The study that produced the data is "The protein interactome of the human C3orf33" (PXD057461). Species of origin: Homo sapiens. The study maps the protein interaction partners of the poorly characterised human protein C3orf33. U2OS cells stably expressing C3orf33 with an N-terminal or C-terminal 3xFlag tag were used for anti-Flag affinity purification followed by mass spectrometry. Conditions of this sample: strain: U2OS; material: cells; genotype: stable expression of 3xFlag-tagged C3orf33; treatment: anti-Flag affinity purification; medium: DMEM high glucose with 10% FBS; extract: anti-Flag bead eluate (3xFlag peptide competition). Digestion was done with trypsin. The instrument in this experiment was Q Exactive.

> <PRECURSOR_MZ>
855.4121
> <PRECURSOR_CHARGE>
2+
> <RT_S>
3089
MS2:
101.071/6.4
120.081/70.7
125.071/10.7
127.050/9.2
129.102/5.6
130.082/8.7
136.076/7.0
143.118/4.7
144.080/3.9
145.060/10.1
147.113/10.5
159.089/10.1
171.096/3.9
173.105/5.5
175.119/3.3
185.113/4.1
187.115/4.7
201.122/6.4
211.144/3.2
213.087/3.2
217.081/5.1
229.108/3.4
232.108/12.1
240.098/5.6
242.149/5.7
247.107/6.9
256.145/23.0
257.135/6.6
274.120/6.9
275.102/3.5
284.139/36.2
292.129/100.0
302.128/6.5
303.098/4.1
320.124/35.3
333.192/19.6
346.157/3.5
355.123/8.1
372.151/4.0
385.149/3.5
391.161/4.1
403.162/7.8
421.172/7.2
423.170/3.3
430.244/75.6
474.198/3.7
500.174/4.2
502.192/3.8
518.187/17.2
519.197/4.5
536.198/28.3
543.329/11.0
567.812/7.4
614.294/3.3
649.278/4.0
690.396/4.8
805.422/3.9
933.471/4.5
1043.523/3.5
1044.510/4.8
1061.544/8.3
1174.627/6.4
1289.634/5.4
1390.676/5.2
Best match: (cam)-DFTDIQQDFLPWK (uncertain, 55%); or D(cam)FTDIQQDFLPWK (outside chance, 15%)
Explained peaks for the leading candidate:
147.113 → y1
333.192 → y2
430.244 → y3
543.329 → y4
690.396 → y5
805.422 → y6
933.471 → y7
1061.544 → y8
1174.627 → y9
320.124 → b2
421.172 → b3
536.198 → b4
649.278 → b5
129.102 → y1-H2O
1043.523 → y8-H2O
1044.510 → y8-NH3
403.162 → b3-H2O
518.187 → b4-H2O
145.060 → a1
292.129 → a2
211.144 → int(LP)
217.081 → int(TD)
242.149 → int(IQ)
256.145 → int(PW-CO)
284.139 → int(PW)
372.151 → int(QQD)
391.161 → int(QDF)
101.071 → immonium Q
120.081 → immonium F
159.089 → immonium W